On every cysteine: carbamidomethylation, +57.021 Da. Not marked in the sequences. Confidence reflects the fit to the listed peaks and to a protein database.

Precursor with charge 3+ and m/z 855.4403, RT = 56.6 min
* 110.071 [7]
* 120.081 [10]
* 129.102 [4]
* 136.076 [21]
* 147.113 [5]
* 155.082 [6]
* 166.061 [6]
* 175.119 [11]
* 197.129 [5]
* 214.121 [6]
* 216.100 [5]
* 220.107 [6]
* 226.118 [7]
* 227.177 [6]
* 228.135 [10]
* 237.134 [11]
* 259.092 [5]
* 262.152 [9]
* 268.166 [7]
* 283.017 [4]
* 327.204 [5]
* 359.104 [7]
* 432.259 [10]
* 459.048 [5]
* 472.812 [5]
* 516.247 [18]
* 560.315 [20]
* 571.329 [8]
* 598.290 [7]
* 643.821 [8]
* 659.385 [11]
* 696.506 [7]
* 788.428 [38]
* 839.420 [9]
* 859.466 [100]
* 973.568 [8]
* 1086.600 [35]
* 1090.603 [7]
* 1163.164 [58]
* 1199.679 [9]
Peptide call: SNSQVVEEQSYLLNIAEVQAVSR isolated at M+1, 90%
Molecular formula: C109H179N31O40
Calculated monoisotopic mass: 2562.2926 Da
Bonds covered: 10 of 22
Source protein: E3 ubiquitin-protein ligase TRIM32 (TRIM32, Q13049)
Position in protein: 216-238
Neutral mass: 2563.299 Da (M+1 peak)
Order taken from the database: S1-V5, V6-L12, N14-I15, A20-V21
Labelled peaks: 859.466 y8; 788.428 y7; 1086.600 y10; 136.076 imm(Y); 560.315 y5; 516.247 b5; 659.385 y6; 175.119 y1; 432.259 y4; 228.135 QV internal; 262.152 y2; 1199.679 y11; 598.290 b6-NH3; 227.177 LL internal; 327.204 QVV internal; 259.092 EE internal; 216.100 SQ internal

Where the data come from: Sampled organism(s): Homo sapiens. Digest: trypsin. The spectra were recorded with HCD fragmentation.